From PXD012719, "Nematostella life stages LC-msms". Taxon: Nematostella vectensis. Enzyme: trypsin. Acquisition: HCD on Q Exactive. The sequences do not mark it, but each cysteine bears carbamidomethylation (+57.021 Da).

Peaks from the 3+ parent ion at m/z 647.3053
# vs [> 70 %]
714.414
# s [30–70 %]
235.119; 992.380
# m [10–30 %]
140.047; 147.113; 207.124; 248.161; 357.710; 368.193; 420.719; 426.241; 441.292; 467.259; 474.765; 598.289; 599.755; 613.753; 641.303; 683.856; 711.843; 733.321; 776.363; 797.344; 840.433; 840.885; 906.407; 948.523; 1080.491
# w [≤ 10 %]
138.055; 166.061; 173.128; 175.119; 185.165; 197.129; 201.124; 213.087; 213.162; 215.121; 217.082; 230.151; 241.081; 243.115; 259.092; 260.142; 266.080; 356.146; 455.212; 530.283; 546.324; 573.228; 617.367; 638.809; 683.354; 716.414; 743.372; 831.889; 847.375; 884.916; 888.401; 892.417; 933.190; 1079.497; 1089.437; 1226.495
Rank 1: KMEEESEEPHPAAQVTK, probability 99%
PTMs: none
Elemental formula: C81H130N22O31S
Error: -2.7 ppm
Protein match: Ubiquitin fusion degradation protein 1 homolog (NEMVEDRAFT_v1g189007, A7SET4)
Taxon: Nematostella vectensis
What each peak is:
- y1, 147.113
- internal VT-CO, 173.128
- internal VT, 201.124
- internal PH-CO, 207.124
- internal ES, 217.082
- y2-H2O, 230.151
- internal PH, 235.119
- internal EE-H2O, 241.081
- b2-NH3, 243.115
- y2, 248.161
- internal EE, 259.092
- b2, 260.142
- internal EEP, 356.146
- y7^2, 357.710
- internal PAAQ, 368.193
- y8^2, 426.241
- internal PAAQV, 467.259
- y9^2, 474.765
- y10-H2O^2, 530.283
- y5, 546.324
- b10^2, 613.753
- y6, 617.367
- y12-NH3^2, 638.809
- p-H2O^3, 641.303
- y13^2, 711.843
- y7, 714.414
- b13^2, 733.321
- y14^2, 776.363
- b14^2, 797.344
- y15-H2O^2, 831.889
- y15^2, 840.885
- b16-H2O^2, 888.401
- y16^2, 906.407
- y9, 948.523
- b8, 992.380
- b9, 1089.437
- b10, 1226.495